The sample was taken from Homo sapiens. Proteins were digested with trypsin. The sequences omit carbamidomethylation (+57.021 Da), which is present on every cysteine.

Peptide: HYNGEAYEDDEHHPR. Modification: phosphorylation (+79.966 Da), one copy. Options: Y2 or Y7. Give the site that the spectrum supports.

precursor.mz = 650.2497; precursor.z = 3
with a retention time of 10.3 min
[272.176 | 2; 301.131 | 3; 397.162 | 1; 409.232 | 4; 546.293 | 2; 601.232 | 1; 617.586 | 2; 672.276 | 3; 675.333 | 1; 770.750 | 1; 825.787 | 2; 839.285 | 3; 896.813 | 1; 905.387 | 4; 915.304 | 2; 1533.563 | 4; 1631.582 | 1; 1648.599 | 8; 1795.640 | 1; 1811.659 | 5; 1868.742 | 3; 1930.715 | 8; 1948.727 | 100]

Y7 is the site: HYNGEAY[Phospho]EDDEHHPR. It is Y7, and not Y2, that fits b2+ at 301.131, b6+ at 672.276 and y13+ at 1648.599.

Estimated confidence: 0.99
Matched peaks: 272.176: y2+ | 301.131: b2+ | 397.162: b3-H2O+ | 409.232: y3+ | 546.293: y4+ | 601.232: b5+ | 617.586: parent-H3PO4+++ | 672.276: b6+ | 675.333: y5+ | 770.750: b12++ | 839.285: b13++ | 905.387: y7+ | 915.304: b7+ | 1631.582: y13-NH3+ | 1648.599: y13+ | 1811.659: y14+ | 1948.727: parent+